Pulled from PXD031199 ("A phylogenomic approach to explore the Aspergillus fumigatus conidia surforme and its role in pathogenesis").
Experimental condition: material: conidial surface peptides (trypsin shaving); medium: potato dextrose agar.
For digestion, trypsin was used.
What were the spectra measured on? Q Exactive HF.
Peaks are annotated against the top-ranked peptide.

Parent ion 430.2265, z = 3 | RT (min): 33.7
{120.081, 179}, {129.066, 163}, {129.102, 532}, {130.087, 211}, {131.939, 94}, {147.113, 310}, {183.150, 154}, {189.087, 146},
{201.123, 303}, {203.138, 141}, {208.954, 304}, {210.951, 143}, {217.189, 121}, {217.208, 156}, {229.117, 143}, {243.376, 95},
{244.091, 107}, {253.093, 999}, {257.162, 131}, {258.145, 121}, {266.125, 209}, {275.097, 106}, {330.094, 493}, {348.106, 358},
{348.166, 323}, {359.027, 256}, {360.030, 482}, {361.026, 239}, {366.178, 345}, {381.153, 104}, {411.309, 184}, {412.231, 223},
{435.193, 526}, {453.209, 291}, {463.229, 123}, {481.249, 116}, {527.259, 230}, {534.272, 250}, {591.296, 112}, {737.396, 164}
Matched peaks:
- y1-H2O, 129.102
- y1-NH3, 130.087
- y1, 147.113
- internal-IS, 201.123
- internal-DI, 229.117
- b2, 253.093
- y2-H2O, 257.162
- y2-NH3, 258.145
- internal-HQ, 266.125
- b3-H2O, 348.166
- b3, 366.178
- internal-DHQ, 381.153
- y3, 412.231
- b4, 453.209
- internal-PLDH, 463.229
- y4, 527.259
- b5-H2O, 534.272
- y6, 737.396
Sequence: HDISVPLDHQK [0.99]
Formula: C56H89N17O18
Theoretical neutral mass: 1287.6571 Da
Mass error: +0.4 ppm
Matched intensity: 52%
Residues whose order the peaks leave open: H1-D2, P6-L7, H9-Q10